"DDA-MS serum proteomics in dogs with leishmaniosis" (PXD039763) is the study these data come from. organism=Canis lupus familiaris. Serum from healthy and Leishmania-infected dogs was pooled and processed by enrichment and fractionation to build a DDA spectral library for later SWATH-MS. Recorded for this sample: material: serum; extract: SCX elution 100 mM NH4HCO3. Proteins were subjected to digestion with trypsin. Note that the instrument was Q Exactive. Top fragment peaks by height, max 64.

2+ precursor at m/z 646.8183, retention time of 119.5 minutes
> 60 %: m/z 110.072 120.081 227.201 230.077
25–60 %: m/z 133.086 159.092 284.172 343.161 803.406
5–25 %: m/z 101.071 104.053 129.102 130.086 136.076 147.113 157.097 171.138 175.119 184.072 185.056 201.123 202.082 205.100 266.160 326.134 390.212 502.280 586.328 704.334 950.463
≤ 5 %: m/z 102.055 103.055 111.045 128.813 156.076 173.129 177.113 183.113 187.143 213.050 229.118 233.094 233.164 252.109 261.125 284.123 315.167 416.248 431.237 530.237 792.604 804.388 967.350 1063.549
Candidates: {"NDLFVSDAFHK": "99%"}
Mods: none; Formula: C59H85N15O18; Mass error: +1.8 ppm; Explained intensity: 58%; Cleavages seen: 8 of 10; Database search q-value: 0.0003
Annotation: y(1) 147.11 | y(2) 284.17 | y(3) 431.24 | y(4) 502.28 | y(6) 704.33 | y(7) 803.41 | y(8) 950.46 | y(9) 1063.55 | b(2) 230.08 | b(3) 343.16 | y(1)-H2O 129.10 | y(1)-NH3 130.09 | y(2)-H2O 266.16 | b(2)-NH3 213.05 | b(3)-NH3 326.13 | a(2) 202.08 | a(3) 315.17 | internal DL-CO 201.12 | internal DL 229.12 | immonium H 110.07 | immonium F 120.08